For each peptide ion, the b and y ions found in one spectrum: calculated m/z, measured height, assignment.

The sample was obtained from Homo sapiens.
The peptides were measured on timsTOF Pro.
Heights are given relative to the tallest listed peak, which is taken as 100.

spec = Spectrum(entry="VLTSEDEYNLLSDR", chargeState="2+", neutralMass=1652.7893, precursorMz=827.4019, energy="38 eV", peakList={213.1598: (28, "b2"), 314.2074: (84, "b3"), 377.1779: (52, "y3"), 490.2620: (64, "y4"), 530.2820: (23, "b5"), 603.3461: (42, "y5"), 645.3090: (41, "b6"), 717.3890: (100, "y6"), 774.3516: (21, "b7"), 880.4523: (51, "y7"), 937.4149: (35, "b8"), 1009.4949: (37, "y8"), 1051.4579: (53, "b9"), 1124.5219: (71, "y9"), 1164.5419: (28, "b10"), 1253.5645: (45, "y10"), 1340.5964: (17, "y11"), 1441.6442: (32, "y12")})

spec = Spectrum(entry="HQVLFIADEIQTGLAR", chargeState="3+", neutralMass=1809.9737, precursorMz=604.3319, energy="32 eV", peakList={246.1561: (6, "y2"), 266.1248: (24, "b2"), 313.1765: (6, "b5++"), 359.2401: (6, "y3"), 365.1932: (19, "b3"), 369.7185: (10, "b6++"), 405.2371: (11, "b7++"), 416.2616: (7, "y4"), 478.2773: (34, "b4"), 517.3093: (27, "y5"), 527.2719: (8, "b9++"), 583.8138: (7, "b10++"), 625.3456: (3, "b5"), 645.3679: (100, "y6"), 698.3670: (7, "b12++"), 738.4297: (44, "b6"), 758.4519: (35, "y7"), 783.4197: (11, "b14++"), 809.4669: (26, "b7"), 837.4647: (11, "y15++"), 887.4945: (12, "y8"), 924.4938: (25, "b8"), 1002.5214: (26, "y9"), 1053.5364: (32, "b9"), 1073.5586: (15, "y10"), 1166.6205: (6, "b10"), 1186.6426: (7, "y11")})

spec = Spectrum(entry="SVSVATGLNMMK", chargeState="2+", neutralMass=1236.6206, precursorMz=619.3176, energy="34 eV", peakList={523.2367: (59, "y4"), 636.3207: (13, "y5"), 693.3422: (100, "y6"), 794.3899: (24, "y7"), 829.4414: (71, "b9"), 865.4270: (60, "y8"), 1051.5275: (74, "y10")})

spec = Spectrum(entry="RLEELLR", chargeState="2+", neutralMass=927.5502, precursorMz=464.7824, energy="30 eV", peakList={270.1924: (35, "b2"), 399.2350: (56, "b3"), 401.2871: (83, "y3"), 528.2776: (50, "b4"), 530.3297: (44, "y4"), 641.3617: (78, "b5"), 659.3723: (100, "y5"), 754.4457: (39, "b6"), 772.4564: (70, "y6")})

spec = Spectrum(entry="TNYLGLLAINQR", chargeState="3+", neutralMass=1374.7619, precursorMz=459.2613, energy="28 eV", peakList={379.1612: (40, "b3"), 417.2205: (60, "y3"), 530.3045: (100, "y4"), 549.2667: (36, "b5"), 601.3416: (30, "y5"), 662.3508: (21, "b6"), 714.4257: (27, "y6"), 827.5098: (32, "y7"), 884.5312: (38, "y8"), 997.6153: (26, "y9"), 1160.6786: (11, "y10")})

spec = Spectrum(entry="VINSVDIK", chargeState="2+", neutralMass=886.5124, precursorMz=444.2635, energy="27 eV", peakList={260.1969: (8, "y2"), 327.2027: (4, "b3"), 375.2238: (13, "y3"), 474.2922: (3, "y4"), 513.3031: (4, "b5"), 561.3243: (16, "y5"), 628.3301: (1, "b6"), 675.3672: (100, "y6"), 788.4512: (24, "y7")})

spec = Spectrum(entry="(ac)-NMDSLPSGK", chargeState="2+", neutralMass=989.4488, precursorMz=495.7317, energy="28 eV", peakList={388.2191: (27, "y4"), 490.1602: (20, "b4"), 501.3031: (33, "y5"), 588.3351: (100, "y6"), 603.2443: (35, "b5")})

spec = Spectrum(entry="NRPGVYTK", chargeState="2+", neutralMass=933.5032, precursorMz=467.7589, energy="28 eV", peakList={411.2238: (43, "y3"), 425.2256: (55, "b4"), 524.2939: (100, "b5"), 567.3137: (4, "y5"), 664.3665: (41, "y6"), 687.3573: (99, "b6"), 788.4050: (55, "b7")})

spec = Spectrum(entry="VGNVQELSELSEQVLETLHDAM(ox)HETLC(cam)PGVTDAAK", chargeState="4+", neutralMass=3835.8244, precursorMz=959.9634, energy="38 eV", peakList={370.2085: (100, "b4"), 627.3097: (47, "b6"), 661.3516: (62, "y7"), 740.3937: (13, "b7"), 758.4043: (20, "y8"), 918.4349: (25, "y9"), 1132.5667: (36, "y11"), 1156.5845: (7, "b11"), 1163.0461: (52, "y21++"), 1384.6470: (76, "y25++")})

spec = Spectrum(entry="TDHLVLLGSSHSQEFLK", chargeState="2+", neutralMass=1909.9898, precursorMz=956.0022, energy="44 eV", peakList={354.1408: (42, "b3"), 407.2653: (37, "y3"), 467.2249: (56, "b4"), 566.2933: (61, "b5"), 679.3774: (50, "b6"), 751.3985: (12, "y6"), 792.4614: (100, "b7"), 849.4829: (47, "b8"), 888.4574: (46, "y7"), 975.4894: (46, "y8"), 1062.5215: (35, "y9"), 1119.5430: (32, "y10"), 1232.6270: (15, "y11"), 1557.8635: (50, "y14")})

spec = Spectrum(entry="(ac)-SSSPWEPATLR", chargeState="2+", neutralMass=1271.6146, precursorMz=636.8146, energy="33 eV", peakList={389.2507: (19, "y3"), 557.3406: (100, "y5"), 686.3832: (84, "y6"), 872.4625: (34, "y7"), 969.5153: (69, "y8"), 1056.5472: (25, "y9")})